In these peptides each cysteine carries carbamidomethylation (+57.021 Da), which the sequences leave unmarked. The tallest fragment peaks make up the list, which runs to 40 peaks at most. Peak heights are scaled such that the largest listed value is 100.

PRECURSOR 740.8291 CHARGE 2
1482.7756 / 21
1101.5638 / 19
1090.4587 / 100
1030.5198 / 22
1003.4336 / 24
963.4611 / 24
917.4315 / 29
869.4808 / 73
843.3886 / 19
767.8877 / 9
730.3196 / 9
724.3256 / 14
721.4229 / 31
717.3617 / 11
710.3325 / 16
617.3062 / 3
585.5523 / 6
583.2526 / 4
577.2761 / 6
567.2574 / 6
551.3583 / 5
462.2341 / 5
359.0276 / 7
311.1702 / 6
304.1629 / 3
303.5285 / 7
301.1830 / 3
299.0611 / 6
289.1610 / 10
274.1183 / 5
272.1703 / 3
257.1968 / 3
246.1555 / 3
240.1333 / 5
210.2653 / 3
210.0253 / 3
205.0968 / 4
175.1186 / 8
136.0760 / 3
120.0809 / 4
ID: FGSVSCLYYDNR
P(correct): 99%
Competing matches: none
Calculated mass: 1479.6453 Da; Share of listed intensity explained: 35%; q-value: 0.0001; Observed mass: 1479.644 Da
Fragment ions: 175.1186: y1+, 289.1610: y2+, 567.2574: y4+, 730.3196: y5+, 843.3886: y6+, 1003.4336: y7+, 1090.4587: y8+, 205.0968: b2+, 274.1183: b3-H2O+, 120.0809: immonium F, 136.0760: immonium Y

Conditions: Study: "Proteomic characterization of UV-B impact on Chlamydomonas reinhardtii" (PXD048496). The sample was obtained from Chlamydomonas reinhardtii. Sample details: material: cells, membrane-enriched pellet; treatment: control (UV-B blocked); time: 16 h; medium: High Salt Medium. Proteolytic enzyme: trypsin. The instrument was Q Exactive HF.